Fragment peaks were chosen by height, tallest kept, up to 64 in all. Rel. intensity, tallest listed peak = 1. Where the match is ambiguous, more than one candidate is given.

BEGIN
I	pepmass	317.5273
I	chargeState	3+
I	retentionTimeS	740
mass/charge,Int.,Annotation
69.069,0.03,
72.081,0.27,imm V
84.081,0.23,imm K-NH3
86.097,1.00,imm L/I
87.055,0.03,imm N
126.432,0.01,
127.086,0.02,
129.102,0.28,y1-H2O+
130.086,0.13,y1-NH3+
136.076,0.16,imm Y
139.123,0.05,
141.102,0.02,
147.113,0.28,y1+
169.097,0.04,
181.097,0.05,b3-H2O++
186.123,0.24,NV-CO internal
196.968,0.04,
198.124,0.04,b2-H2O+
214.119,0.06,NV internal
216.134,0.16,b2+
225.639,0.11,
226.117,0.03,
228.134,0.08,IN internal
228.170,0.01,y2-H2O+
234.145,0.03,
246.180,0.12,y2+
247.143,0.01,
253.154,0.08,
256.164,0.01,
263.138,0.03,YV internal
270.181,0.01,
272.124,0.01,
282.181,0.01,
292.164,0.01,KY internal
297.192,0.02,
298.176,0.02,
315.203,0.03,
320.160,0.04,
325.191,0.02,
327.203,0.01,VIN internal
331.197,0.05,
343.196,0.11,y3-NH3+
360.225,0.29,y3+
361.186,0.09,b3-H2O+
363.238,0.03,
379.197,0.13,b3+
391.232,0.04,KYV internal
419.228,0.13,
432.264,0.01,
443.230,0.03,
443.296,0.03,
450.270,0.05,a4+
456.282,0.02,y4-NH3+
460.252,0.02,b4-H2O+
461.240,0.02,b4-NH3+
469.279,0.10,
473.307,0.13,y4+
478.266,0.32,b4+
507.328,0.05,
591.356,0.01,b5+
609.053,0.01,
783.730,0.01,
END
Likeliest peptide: SKYVINVK, 99%
Formula: C44H75N11O12
Explained intensity: 79%
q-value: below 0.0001
From protein: 26S proteasome regulatory subunit 7 homolog (SMACR_00604, A0A8S8ZNW1)
Location: 115-122
Precursor neutral mass: 949.560 Da
Residues the ladder does not order: S1-K2

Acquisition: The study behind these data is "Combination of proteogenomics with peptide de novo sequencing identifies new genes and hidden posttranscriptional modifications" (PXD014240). Sample source (organism): Sordaria macrospora. Conditions of this sample: strain: R19027 (wild type); genotype: wild type; genome: PRJNA391581; material: mycelium; time: 7 days; medium: BMM liquid medium; method: trypsin digestion, pH 8. Digested with trypsin.